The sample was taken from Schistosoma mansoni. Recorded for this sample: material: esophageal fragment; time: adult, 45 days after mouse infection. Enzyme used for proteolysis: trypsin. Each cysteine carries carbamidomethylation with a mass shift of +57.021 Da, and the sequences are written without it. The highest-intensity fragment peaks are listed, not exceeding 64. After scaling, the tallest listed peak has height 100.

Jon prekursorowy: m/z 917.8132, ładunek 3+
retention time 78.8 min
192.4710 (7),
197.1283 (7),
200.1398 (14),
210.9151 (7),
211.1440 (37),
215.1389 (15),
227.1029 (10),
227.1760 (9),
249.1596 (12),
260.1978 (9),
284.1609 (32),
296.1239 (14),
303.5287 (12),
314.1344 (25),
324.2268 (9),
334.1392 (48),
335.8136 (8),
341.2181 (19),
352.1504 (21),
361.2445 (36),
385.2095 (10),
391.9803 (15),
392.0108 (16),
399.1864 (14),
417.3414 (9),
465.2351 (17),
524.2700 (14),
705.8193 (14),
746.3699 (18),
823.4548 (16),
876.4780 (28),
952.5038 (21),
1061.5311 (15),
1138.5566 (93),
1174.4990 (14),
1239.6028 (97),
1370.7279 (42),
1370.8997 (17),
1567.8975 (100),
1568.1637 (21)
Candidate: STYLLANLPESPILTGEEGEYLTLK
Match confidence: fairly confident, 90%
Mods: none
Elemental formula: C125H199N27O42
Theoretical neutral mass: 2750.4266 Da
Mass error: -3.2 ppm
Matched intensity: 58%
Bond coverage: 9 of 24
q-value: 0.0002
Measured neutral mass: 2750.418 Da
Stretches of unproven order: S1-Y3, L5-L8, P9-L14, G16-E17, G19-L22, L24-K25
Peak annotations: 1239.6028: y11, 1138.5566: y10, 334.1392: b3-H2O, 211.1440: internal-LP, 361.2445: y3, 876.4780: b8, 314.1344: internal-PES, 352.1504: b3, 952.5038: y8, 746.3699: b7-NH3, 465.2351: b4, 823.4548: y7, 215.1389: internal-LT, 524.2700: internal-PESPI, 296.1239: internal-PES-H2O, 227.1029: internal-PE, 260.1978: y2, 227.1760: internal-LL, 324.2268: internal-PIL, 197.1283: internal-LT-H2O